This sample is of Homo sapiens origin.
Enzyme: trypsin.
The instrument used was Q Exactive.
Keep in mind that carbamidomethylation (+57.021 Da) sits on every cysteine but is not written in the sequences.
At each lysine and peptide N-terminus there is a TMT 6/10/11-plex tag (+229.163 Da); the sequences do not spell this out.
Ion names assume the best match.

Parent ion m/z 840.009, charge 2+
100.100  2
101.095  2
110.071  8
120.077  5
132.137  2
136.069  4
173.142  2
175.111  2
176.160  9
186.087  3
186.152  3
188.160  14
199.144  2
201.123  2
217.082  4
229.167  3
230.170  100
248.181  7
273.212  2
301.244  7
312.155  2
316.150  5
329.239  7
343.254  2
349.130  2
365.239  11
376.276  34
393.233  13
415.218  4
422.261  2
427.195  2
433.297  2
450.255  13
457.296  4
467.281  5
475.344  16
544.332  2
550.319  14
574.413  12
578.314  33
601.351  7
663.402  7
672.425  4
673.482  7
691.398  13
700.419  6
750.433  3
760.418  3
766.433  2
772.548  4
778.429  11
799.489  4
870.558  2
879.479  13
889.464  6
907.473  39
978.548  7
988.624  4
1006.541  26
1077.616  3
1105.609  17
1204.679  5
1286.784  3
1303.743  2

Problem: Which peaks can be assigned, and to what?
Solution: 376.28 [y(1) +K]; 475.34 [y(2) +V]; 574.41 [y(3) +V]; 673.48 [y(4) +V]; 772.55 [y(5) +V]; 988.62 [y(7) +SE]; 1286.78 [y(10) +GQI]; 393.23 [b(1) +Y]; 450.26 [b(2) +G]; 578.31 [b(3) +Q]; 691.40 [b(4) +I]; 778.43 [b(5) +S]; 907.47 [b(6) +E]; 1006.54 [b(7) +V]; 1105.61 [b(8) +V]; 1204.68 [b(9) +V]; 1303.74 [b(10) +V]; 760.42 [b(5)-H2O]; 889.46 [b(6)-H2O]; 365.24 [a(1)]; 422.26 [a(2)]; 550.32 [a(3)]; 663.40 [a(4)]; 750.43 [a(5)]; 879.48 [a(6)]; 978.55 [a(7)]; 1077.62 [a(8)]; 186.09 [internal GQ]; 199.14 [internal VV]; 201.12 [internal IS]; 217.08 [internal SE]; 316.15 [internal SEV]; 415.22 [internal SEVV]; 230.17 [whole tag]

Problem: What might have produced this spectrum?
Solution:
#1 YGQISEVVVVK (prob. 0.99)

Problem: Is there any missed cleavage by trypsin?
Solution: Count: 0.